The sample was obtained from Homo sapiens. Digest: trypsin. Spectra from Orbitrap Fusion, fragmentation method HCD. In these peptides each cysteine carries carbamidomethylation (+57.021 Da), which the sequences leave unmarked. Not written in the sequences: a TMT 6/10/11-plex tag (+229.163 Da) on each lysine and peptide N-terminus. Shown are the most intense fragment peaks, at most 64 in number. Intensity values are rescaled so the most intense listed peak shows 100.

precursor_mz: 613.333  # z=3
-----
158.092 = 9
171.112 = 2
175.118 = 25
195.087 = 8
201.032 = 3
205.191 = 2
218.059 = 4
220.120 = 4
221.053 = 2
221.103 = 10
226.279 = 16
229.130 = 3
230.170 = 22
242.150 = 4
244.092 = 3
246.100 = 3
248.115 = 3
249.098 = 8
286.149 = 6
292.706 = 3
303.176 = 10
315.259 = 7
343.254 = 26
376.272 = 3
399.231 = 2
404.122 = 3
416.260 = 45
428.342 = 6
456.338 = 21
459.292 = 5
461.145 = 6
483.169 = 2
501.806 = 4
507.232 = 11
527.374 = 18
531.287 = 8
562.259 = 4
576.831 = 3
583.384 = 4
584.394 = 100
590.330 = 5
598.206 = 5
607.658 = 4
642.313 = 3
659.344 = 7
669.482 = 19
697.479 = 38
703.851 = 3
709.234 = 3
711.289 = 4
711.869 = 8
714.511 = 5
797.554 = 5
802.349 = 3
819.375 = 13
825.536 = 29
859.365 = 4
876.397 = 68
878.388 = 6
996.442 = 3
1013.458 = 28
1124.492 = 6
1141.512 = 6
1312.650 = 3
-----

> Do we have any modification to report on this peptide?
The answer is no.

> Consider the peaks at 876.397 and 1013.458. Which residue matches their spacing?
The spacing comes out at 137.061. That corresponds to histidine (H), residue mass 137.059.

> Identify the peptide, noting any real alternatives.
- LIAGIQHGCQDIGAR (secure)

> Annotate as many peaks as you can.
[(158.09, "y_1-NH3"), (171.11, "internal GI"), (175.12, "y_1"), (195.09, "internal HG"), (218.06, "internal GC"), (229.13, "y_2-NH3"), (230.17, "tag ion"), (242.15, "internal IQ"), (244.09, "internal QD"), (286.15, "y_3-NH3"), (303.18, "y_3"), (315.26, "a_1"), (343.25, "b_1"), (399.23, "y_4-NH3"), (404.12, "internal CQD"), (416.26, "y_4"), (428.34, "a_2"), (456.34, "b_2"), (461.15, "internal GCQD"), (507.23, "y_9^2+"), (527.37, "b_3"), (531.29, "y_5"), (562.26, "y_10-H2O^2+"), (584.39, "b_4"), (590.33, "b_9^2+"), (607.66, "prec-NH3^3+"), (642.31, "y_6-NH3"), (659.34, "y_6"), (669.48, "a_5"), (697.48, "b_5"), (711.87, "b_11^2+"), (802.35, "y_7-NH3"), (819.38, "y_7"), (825.54, "b_6"), (859.37, "y_8-NH3"), (876.40, "y_8"), (1013.46, "y_9"), (1124.49, "y_10-NH3"), (1141.51, "y_10")]

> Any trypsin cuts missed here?
No site was missed.

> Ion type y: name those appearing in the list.
y1, y3, y4, y5, y6, y7, y8, y9 and y10.